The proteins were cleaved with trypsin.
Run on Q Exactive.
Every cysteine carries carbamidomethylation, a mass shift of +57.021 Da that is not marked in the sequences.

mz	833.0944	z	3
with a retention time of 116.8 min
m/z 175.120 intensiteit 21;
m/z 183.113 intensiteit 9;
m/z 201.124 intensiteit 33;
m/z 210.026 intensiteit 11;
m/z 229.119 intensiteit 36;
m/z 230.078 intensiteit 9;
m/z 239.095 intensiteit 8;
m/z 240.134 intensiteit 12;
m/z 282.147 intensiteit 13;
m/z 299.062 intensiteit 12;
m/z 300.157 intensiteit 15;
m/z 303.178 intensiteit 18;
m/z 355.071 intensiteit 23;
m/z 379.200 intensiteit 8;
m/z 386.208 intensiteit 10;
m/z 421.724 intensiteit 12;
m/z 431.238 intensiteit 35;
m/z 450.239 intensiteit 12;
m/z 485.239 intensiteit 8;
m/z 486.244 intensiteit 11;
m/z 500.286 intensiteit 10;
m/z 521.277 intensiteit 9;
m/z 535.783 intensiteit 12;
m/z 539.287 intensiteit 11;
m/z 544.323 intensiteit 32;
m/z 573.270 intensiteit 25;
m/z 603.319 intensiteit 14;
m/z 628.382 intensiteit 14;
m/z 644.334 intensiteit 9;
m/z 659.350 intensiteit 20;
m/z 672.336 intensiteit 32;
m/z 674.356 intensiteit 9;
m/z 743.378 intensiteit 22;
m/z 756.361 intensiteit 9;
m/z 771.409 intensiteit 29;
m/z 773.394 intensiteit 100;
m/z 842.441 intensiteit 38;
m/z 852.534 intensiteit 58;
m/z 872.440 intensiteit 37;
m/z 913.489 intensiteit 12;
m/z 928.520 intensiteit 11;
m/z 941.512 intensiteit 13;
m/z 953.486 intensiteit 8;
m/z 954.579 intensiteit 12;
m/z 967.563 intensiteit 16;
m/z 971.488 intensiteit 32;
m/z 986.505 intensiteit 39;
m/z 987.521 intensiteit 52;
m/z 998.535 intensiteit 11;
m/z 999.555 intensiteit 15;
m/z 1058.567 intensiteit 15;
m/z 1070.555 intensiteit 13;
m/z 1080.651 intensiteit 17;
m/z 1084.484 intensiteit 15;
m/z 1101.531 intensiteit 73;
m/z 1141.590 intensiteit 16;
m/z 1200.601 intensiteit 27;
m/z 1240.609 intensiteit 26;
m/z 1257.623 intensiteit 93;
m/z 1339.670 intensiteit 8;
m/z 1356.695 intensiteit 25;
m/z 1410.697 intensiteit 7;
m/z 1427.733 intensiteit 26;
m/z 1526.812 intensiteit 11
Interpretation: EVAPAAGFEVVAVGVDNVNDIQQR (0.99)
Modifications: none
Theoretical neutral mass: 2496.2609 Da
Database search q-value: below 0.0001
Precursor neutral mass: 2496.261 Da
Residues the ladder does not order: E1-V2, P4-A6, G7-F8, E9-V10, N17-V18
Marked peaks: 175.120 y1, 201.124 a2, 229.119 b2, 230.078 internal DN, 240.134 internal APA, 282.147 b3-18, 300.157 b3, 303.178 y2, 379.200 b4-18, 431.238 y3, 450.239 b5-18, 485.239 y8-17^2+, 521.277 b6-18, 539.287 b6, 544.323 y4, 573.270 internal PAAGFE, 659.350 y5, 743.378 b8, 756.361 y6-17, 773.394 y6, 953.486 b10-18, 971.488 b10, 986.505 y8, 1070.555 b11, 1101.531 y9, 1141.590 b12, 1200.601 y10, 1240.609 y11-17, 1257.623 y11, 1339.670 y12-17, 1356.695 y12, 1410.697 y13-17, 1427.733 y13, 1526.812 y14